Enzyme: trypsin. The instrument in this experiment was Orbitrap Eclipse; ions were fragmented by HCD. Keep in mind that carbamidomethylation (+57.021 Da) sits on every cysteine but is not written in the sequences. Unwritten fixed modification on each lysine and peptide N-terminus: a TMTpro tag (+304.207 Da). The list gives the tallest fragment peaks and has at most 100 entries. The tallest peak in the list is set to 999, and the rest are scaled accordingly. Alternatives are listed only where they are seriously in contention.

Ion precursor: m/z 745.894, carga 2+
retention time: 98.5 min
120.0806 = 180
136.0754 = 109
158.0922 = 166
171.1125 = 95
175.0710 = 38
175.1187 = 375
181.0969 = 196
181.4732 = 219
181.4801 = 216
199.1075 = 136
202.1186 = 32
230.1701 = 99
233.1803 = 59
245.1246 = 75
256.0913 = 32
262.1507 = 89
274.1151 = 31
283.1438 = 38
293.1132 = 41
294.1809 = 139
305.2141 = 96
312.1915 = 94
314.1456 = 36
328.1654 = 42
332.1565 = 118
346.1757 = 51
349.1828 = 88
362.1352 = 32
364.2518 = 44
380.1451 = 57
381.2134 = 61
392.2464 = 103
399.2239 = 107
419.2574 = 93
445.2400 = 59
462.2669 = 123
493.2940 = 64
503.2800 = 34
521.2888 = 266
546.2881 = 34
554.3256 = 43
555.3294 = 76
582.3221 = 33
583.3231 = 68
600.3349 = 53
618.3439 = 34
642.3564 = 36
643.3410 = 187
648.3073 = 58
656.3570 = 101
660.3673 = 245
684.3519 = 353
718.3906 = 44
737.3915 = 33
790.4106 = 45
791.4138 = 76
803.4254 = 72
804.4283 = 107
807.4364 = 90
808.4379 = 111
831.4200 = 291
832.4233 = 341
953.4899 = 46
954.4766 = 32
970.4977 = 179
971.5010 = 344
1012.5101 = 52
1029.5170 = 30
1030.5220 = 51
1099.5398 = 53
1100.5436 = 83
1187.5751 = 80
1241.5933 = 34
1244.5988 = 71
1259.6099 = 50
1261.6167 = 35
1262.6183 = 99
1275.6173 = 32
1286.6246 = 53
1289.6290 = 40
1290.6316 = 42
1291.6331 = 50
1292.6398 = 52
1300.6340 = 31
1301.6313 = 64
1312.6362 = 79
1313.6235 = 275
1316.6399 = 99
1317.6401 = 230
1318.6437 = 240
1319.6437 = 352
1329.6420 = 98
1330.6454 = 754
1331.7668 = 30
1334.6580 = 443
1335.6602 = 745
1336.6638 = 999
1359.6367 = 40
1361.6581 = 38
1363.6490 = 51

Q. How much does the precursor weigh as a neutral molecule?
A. Applying (m/z − 1.00728) × 2 yields 1489.773 Da.

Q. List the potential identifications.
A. SEYFPTLSSR
Confidence: 99%

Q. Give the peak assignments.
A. 175.1187 is y1, 684.3519 is b3, 831.4200 is b4, 521.2888 is b2, 660.3673 is y6, 643.3410 is y6-NH3, 120.0806 is Imm-F, 970.4977 is y8, 158.0922 is y1-NH3, 294.1809 is internal PTL-H2O, 462.2669 is y4, 332.1565 is y3-NH3, 136.0754 is Imm-Y, 399.2239 is internal PTLS, 392.2464 is b1, 656.3570 is a3, 305.2141 is intact tag, 312.1915 is internal PTL, 807.4364 is y7, 262.1507 is y2, 349.1828 is y3, 245.1246 is y2-NH3, 803.4254 is a4, 493.2940 is a2, 445.2400 is y4-NH3, 1099.5398 is y9, 346.1757 is internal FPT, 790.4106 is y7-NH3, 364.2518 is a1, 328.1654 is internal FPT-H2O, 642.3564 is y6-H2O, 546.2881 is y5-NH3, 503.2800 is b2-H2O, 1029.5170 is b6

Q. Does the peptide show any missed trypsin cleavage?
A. No missed cleavages.

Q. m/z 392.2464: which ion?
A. m/z 392.2464 is due to b1, that is, the first residue (S), charge 1+.

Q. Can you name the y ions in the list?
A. y1, y2, y3, y4, y6, y7, y8 and y9.

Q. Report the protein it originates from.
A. Plexin-A1 (PLXNA1, Q9UIW2, Homo sapiens), residues 195 to 204; it is shared, with other genes numbering 3.